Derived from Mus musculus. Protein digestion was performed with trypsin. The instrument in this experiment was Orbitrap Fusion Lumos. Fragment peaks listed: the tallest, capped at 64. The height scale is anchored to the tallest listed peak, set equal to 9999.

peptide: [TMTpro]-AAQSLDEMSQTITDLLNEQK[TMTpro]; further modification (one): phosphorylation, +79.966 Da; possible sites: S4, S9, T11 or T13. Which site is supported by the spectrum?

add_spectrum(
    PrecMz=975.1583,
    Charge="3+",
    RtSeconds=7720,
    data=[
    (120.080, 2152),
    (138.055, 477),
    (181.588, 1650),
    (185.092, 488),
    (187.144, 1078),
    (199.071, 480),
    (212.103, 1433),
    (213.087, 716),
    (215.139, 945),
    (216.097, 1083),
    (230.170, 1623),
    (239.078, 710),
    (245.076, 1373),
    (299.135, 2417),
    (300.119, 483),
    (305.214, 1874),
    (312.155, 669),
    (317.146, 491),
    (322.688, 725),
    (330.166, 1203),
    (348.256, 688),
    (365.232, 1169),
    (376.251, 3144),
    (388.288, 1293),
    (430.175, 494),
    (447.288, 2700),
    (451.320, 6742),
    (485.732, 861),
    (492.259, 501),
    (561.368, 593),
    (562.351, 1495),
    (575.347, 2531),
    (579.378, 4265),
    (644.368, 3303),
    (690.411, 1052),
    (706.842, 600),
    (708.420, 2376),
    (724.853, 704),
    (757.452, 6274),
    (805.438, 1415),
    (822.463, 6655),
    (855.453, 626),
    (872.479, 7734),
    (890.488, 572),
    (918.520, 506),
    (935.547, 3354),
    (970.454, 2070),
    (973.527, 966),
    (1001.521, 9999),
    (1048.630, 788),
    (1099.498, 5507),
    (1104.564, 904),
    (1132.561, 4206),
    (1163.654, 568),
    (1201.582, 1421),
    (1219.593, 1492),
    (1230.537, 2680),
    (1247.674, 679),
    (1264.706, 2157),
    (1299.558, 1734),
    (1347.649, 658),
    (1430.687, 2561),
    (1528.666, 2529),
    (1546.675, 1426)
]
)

It is on S4, making the peptide [TMTpro]-AAQS[Phospho]LDEMSQTITDLLNEQK[TMTpro]. Take b6 at 970.454, b7 at 1099.498 and b8 at 1230.537: this evidence fits S4 and not S9. Compatible with b6 at 970.454, b7 at 1099.498 and b8 at 1230.537: S4. Not compatible: T11. Supporting ion data: b7 at 1099.498, b8 at 1230.537 and y8 at 1264.706. Fit: S4, not T13.

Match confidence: 99%
Labelled peaks: 187.144 is internal TI-CO | 215.139 is internal TI | 216.097 is internal SQ | 245.076 is internal DE | 299.135 is internal SQT-H2O | 305.214 is intact tag | 312.155 is internal ITD-H2O | 317.146 is internal SQT | 330.166 is internal ITD | 348.256 is a1 | 376.251 is b1 | 447.288 is b2 | 451.320 is y1 | 561.368 is y2-H2O | 562.351 is y2-NH3 | 575.347 is b3 | 579.378 is y2 | 644.368 is b4-H3PO4 | 690.411 is y3-H2O | 708.420 is y3 | 757.452 is b5-H3PO4 | 805.438 is y4-NH3 | 822.463 is y4 | 872.479 is b6-H3PO4 | 918.520 is y5-NH3 | 935.547 is y5 | 970.454 is b6 | 1001.521 is b7-H3PO4 | 1048.630 is y6 | 1099.498 is b7 | 1132.561 is b8-H3PO4 | 1163.654 is y7 | 1219.593 is b9-H3PO4 | 1230.537 is b8 | 1247.674 is y8-NH3 | 1264.706 is y8 | 1299.558 is b9-H2O | 1347.649 is b10-H3PO4 | 1528.666 is b11-H2O | 1546.675 is b11